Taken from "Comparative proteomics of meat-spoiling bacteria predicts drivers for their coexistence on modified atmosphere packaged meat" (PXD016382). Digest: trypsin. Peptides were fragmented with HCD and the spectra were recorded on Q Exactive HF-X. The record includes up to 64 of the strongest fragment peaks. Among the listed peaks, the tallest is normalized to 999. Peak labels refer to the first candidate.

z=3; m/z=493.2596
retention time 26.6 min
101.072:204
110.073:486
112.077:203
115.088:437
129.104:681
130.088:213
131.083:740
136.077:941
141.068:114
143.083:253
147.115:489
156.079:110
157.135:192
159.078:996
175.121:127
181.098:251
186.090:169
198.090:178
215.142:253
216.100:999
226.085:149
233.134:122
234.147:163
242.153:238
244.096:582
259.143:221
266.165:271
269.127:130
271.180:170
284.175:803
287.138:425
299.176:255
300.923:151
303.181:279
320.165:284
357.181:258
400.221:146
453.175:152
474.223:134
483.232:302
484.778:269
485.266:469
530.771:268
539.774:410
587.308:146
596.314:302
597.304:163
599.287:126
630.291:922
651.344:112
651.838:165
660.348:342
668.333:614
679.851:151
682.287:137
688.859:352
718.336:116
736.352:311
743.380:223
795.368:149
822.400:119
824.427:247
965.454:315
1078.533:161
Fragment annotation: y1 +K at 147.115, y2 +H at 284.175, y5 +AES(+27.99) at 599.287, y6 +H at 736.352, y8 +TQ at 965.454, y8 2+ at 483.232, y9 +L at 1078.533, y9 2+ at 539.774, y10 2+ +I at 596.314, y12 2+ +GA at 660.348, y13 2+ +G at 688.859, b2 +TG at 159.078, b3 +G at 216.100, b4 +A at 287.138, b5 +I at 400.221, y1-H2O at 129.104, y1-NH3 at 130.088, y2-H2O at 266.165, y6-H2O at 718.336, y8-H2O 2+ at 474.223, y9-H2O 2+ at 530.771, y10-H2O 2+ at 587.308, y12-H2O 2+ at 651.344, y12-NH3 2+ at 651.838, y13-H2O 2+ at 679.851, b2-H2O at 141.068, b3-H2O at 198.090, b4-H2O at 269.127, a2 at 131.083, a4 at 259.143, int(GGA) at 186.090, int(LT) at 215.142, int(GAI) at 242.153, int(GGAI) at 299.176, int(HAES(+27.99)) at 453.175, immonium Q at 101.072, immonium H at 110.073
Rank 1: TGGAILTQHAES(+27.99)HK (85%)
PTMs: formylation on S12; Precursor error: +16.8 ppm; Matched intensity: 60%; Cleavages seen: 10 of 13; Precursor neutral mass: 1476.757 Da; Residues the ladder does not order: T7-Q8, A10-S12